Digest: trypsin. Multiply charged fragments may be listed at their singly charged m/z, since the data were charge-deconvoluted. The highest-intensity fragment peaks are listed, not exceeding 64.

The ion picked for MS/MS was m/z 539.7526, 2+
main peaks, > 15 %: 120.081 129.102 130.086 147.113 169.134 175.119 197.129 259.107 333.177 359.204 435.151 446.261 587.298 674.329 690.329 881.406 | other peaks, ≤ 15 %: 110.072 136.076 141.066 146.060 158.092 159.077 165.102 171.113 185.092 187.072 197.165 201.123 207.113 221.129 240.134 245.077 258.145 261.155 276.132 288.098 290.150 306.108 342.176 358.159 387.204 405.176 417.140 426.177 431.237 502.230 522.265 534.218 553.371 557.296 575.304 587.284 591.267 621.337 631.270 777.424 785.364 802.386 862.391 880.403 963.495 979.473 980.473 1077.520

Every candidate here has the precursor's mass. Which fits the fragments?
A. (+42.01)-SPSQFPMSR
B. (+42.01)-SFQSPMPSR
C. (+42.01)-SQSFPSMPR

Best fit: B
Matches among the b and y ions: 1 for A, 6 for B and 2 for C.

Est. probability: 99%
Peak labels: 175.119 (y1), 359.204 (y3), 587.298 (y5), 674.329 (y6), 802.386 (y7), 405.176 (b3), 158.092 (y1-NH3), 342.176 (y3-NH3), 785.364 (y7-NH3), 259.107 (b2-H2O), 120.081 (imm. F)